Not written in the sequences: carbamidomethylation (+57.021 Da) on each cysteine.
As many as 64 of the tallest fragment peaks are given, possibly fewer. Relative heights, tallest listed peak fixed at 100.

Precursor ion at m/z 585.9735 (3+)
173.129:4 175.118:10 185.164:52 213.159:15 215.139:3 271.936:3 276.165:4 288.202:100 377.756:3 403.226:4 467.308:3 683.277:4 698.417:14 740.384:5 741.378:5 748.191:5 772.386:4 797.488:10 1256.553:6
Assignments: y1 = 175.118; y2 = 288.202; y3 = 403.226; y14²⁺ = 772.386; b2 = 213.159; y6-CH4SO = 698.417; y7-CH4SO = 797.488; y14-CH4SO²⁺ = 740.384; a2 = 185.164
Interpretation: IVSGGTENHVM(+15.99)LVDLR (confidence 90%)
Mods: oxidation on M11 | Matched intensity: 84% | Backbone bonds with an ion: 4 of 15

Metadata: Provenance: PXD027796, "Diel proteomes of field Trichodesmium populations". Sample conditions: organism: Trichodesmium; material: colonies of mixed morphology; setting: open ocean surface, subtropical Atlantic; extract: SDS protein extract, tryptic digest. Cleaved with trypsin. The instrument used was Q Exactive HF.